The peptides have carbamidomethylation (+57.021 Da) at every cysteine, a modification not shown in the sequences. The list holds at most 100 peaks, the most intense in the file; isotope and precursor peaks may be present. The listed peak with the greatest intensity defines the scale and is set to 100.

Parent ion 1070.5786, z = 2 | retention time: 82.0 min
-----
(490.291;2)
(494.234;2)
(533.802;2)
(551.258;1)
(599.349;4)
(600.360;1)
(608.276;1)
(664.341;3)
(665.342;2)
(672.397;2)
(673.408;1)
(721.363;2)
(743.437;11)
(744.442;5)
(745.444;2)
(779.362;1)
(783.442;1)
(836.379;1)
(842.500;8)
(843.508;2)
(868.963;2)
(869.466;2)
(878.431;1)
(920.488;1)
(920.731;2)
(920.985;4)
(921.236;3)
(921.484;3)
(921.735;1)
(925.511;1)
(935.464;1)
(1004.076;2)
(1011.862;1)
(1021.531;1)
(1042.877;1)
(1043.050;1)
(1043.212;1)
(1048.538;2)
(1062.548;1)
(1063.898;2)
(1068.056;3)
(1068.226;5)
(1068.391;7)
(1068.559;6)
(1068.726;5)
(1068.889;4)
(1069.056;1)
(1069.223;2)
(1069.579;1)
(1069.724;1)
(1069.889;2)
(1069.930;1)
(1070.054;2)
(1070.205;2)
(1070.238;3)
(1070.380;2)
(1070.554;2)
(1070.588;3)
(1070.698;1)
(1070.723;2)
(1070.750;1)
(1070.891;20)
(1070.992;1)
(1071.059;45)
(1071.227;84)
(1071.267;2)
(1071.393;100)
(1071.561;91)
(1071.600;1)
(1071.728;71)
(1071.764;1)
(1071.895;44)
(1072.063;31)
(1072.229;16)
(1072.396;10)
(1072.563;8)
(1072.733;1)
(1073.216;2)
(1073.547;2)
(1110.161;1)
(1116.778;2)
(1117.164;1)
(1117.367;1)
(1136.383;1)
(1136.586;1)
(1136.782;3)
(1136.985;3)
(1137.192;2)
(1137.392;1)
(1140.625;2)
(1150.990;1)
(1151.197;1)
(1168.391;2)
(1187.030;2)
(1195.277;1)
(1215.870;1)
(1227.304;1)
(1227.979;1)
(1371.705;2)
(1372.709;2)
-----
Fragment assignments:
y5 599.349
y10 1140.625
parent^2+ 1070.588
Proposed peptides:
  EIVDPLYGIAEVEIPNIQK 0.60
  IPVYSAFRAPRPAPGGAEQR 0.10
  something unlisted 0.30
Another sequence also explains some of the peaks.

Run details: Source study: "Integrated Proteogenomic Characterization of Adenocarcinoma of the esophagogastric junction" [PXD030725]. The sample was sourced from Homo sapiens. Conditions of this sample: material: esophagogastric junction tissue. The proteins underwent trypsin digestion. Which instrument? autoflex.